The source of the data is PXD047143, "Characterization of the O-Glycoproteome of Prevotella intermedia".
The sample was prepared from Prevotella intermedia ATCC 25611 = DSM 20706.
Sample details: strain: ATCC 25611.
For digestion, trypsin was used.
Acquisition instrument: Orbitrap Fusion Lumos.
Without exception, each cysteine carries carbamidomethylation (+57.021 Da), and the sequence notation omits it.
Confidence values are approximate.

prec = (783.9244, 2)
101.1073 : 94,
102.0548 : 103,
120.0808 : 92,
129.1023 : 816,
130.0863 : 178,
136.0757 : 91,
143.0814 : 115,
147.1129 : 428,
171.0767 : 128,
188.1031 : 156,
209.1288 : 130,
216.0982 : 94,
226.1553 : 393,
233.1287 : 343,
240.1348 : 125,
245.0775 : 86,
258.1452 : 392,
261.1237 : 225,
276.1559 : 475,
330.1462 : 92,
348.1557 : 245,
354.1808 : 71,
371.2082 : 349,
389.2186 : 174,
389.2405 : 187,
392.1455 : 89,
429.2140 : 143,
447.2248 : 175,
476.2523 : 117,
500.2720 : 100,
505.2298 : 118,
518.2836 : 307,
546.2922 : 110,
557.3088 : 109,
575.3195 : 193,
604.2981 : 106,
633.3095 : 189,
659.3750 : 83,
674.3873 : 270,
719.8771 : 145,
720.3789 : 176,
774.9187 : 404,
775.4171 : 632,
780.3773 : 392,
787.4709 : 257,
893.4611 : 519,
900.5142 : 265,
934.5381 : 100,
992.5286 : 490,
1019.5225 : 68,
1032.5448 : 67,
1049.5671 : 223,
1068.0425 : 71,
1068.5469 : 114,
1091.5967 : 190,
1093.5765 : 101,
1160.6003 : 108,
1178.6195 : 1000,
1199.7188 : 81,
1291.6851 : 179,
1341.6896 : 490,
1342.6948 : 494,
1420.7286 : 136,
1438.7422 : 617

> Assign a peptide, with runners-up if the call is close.
KPYSVVLFDEIEK
Assignment confidence: almost certain, 99%
Alternatives: none found

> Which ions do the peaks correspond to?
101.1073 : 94 [a_1],
102.0548 : 103 [imm E],
120.0808 : 92 [imm F],
129.1023 : 816 [y_1-H2O],
130.0863 : 178 [y_1-NH3],
136.0757 : 91 [imm Y],
143.0814 : 115 [unknown],
147.1129 : 428 [y_1],
171.0767 : 128 [unknown],
188.1031 : 156 [unknown],
209.1288 : 130 [b_2-NH3],
216.0982 : 94 [unknown],
226.1553 : 393 [b_2],
233.1287 : 343 [int(PY-CO)],
240.1348 : 125 [unknown],
245.0775 : 86 [int(DE)],
258.1452 : 392 [y_2-H2O],
261.1237 : 225 [int(PY)],
276.1559 : 475 [y_2],
330.1462 : 92 [int(PYS-H2O)],
348.1557 : 245 [int(PYS)],
354.1808 : 71 [unknown],
371.2082 : 349 [b_3-H2O],
389.2186 : 174 [b_3],
389.2405 : 187 [y_3],
392.1455 : 89 [int(FDE)],
429.2140 : 143 [unknown],
447.2248 : 175 [int(PYSV)],
476.2523 : 117 [b_4],
500.2720 : 100 [y_4-H2O],
505.2298 : 118 [int(LFDE)],
518.2836 : 307 [y_4],
546.2922 : 110 [int(PYSVV)],
557.3088 : 109 [b_5-H2O],
575.3195 : 193 [b_5],
604.2981 : 106 [unknown],
633.3095 : 189 [y_5],
659.3750 : 83 [int(PYSVVL)],
674.3873 : 270 [b_6],
719.8771 : 145 [y_12++],
720.3789 : 176 [y_12++ isotope],
774.9187 : 404 [precursor-H2O++],
775.4171 : 632 [precursor-NH3++],
780.3773 : 392 [y_6],
787.4709 : 257 [b_7],
893.4611 : 519 [y_7],
900.5142 : 265 [unknown],
934.5381 : 100 [b_8],
992.5286 : 490 [y_8],
1019.5225 : 68 [unknown],
1032.5448 : 67 [b_9-NH3],
1049.5671 : 223 [b_9],
1068.0425 : 71 [unknown],
1068.5469 : 114 [unknown],
1091.5967 : 190 [y_9],
1093.5765 : 101 [unknown],
1160.6003 : 108 [b_10-H2O],
1178.6195 : 1000 [b_10],
1199.7188 : 81 [unknown],
1291.6851 : 179 [b_11],
1341.6896 : 490 [y_11],
1342.6948 : 494 [y_11 isotope],
1420.7286 : 136 [b_12],
1438.7422 : 617 [y_12]

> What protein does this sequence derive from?
Chaperone protein ClpB (clpB, A0A2G9IGD8), residues 667 to 679 (shared; other genes: 9).

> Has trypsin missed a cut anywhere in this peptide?
No.